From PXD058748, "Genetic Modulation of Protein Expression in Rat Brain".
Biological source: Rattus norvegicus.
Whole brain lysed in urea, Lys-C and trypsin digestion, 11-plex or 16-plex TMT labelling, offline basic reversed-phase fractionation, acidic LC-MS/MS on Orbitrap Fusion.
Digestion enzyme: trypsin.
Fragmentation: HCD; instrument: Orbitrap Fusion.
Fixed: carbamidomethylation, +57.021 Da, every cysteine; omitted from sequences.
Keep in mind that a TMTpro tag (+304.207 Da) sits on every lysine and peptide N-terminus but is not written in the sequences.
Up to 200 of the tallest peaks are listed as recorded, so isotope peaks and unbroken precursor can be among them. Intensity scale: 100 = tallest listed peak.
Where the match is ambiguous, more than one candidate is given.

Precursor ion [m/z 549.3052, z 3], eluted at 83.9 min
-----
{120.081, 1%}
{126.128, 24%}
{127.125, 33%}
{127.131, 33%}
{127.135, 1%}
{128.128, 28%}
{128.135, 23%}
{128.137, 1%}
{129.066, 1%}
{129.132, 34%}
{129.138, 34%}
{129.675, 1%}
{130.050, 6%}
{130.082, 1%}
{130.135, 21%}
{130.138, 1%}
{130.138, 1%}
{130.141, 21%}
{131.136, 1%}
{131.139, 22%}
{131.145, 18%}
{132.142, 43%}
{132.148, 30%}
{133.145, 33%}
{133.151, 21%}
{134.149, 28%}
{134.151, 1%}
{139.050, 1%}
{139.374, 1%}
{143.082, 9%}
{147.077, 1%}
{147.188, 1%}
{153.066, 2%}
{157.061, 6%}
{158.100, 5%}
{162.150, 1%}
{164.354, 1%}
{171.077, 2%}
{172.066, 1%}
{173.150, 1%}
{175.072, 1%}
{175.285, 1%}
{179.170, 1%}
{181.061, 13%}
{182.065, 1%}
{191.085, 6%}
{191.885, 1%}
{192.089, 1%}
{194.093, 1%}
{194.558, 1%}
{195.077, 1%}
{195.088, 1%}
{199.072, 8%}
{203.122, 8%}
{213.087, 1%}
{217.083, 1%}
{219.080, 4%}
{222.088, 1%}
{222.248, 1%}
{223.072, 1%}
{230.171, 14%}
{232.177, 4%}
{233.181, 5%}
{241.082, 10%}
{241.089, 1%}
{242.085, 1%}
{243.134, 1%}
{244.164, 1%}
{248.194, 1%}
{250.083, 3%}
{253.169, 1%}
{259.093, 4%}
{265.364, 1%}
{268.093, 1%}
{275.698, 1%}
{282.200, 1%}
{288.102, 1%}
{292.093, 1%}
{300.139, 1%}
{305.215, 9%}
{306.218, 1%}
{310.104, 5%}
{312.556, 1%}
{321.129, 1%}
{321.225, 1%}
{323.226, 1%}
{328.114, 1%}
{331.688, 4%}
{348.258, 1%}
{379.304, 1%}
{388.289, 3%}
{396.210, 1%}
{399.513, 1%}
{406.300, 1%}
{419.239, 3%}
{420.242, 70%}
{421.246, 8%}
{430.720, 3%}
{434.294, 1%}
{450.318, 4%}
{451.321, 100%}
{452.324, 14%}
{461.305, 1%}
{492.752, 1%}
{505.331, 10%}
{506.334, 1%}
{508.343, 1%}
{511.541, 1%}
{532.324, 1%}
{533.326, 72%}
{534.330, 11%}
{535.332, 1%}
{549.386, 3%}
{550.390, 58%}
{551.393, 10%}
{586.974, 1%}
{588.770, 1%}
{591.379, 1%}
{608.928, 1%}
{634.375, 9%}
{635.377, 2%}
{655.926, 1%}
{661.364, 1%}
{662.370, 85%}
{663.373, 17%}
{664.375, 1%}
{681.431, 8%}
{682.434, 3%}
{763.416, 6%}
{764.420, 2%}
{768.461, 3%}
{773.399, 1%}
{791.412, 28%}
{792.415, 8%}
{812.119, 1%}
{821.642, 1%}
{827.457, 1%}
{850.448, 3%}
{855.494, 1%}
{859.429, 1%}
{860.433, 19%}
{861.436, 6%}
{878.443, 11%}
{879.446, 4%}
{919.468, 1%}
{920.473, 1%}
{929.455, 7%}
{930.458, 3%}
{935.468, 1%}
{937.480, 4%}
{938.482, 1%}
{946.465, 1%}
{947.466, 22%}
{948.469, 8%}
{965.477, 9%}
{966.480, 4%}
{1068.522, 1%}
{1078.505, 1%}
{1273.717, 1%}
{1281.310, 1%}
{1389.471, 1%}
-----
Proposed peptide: DIEESSMVK (99%)
Modifications: only the fixed ones
Elemental formula: C58[13C]14H122N12[15N]4O24S
Calculated monoisotopic mass: 1644.8890 Da
Precursor mass error: +2.9 ppm
Bonds covered: 8 of 8
Species: Rattus norvegicus
Neutral mass: 1644.894 Da
Assigned peaks: 126.13 is reporter, 127.13 is reporter, 127.13 is reporter, 127.14 is reporter, 128.13 is reporter, 128.14 is reporter, 128.14 is reporter, 129.13 is reporter, 129.14 is reporter, 130.14 is reporter, 130.14 is reporter, 130.14 is reporter, 130.14 is reporter, 131.14 is reporter, 131.14 is reporter, 131.15 is reporter, 132.14 is reporter, 132.15 is reporter, 133.15 is reporter, 133.15 is reporter, 134.15 is reporter, 134.15 is reporter, 147.08 is SS-CO internal, 157.06 is SS-H2O internal, 175.07 is SS internal, 191.09 is SM-CO internal, 192.09 is SM-CO internal isotope, 199.07 is ES-H2O internal, 217.08 is ES internal, 219.08 is SM internal, 241.08 is EE-H2O internal, 242.09 is EE-H2O internal isotope, 243.13 is IE internal, 259.09 is EE internal, 275.70 is y2(2+), 305.22 is intact tag, 306.22 is intact tag isotope, 420.24 is b1, 421.25 is b1 isotope, 434.29 is y1-NH3, 451.32 is y1, 452.32 is y1 isotope, 505.33 is a2, 506.33 is a2 isotope, 533.33 is b2, 534.33 is b2 isotope, 535.33 is b2 2nd isotope, 634.38 is a3, 635.38 is a3 isotope, 662.37 is b3, 663.37 is b3 isotope, 664.38 is b3 2nd isotope, 681.43 is y3, 682.43 is y3 isotope, 763.42 is a4, 764.42 is a4 isotope, 768.46 is y4, 773.40 is b4-H2O, 791.41 is b4, 792.42 is b4 isotope, 850.45 is a5, 855.49 is y5, 860.43 is b5-H2O, 861.44 is b5-H2O isotope, 878.44 is b5, 879.45 is b5 isotope, 937.48 is a6, 938.48 is a6 isotope, 947.47 is b6-H2O, 948.47 is b6-H2O isotope, 965.48 is b6, 966.48 is b6 isotope, 1078.51 is b7-H2O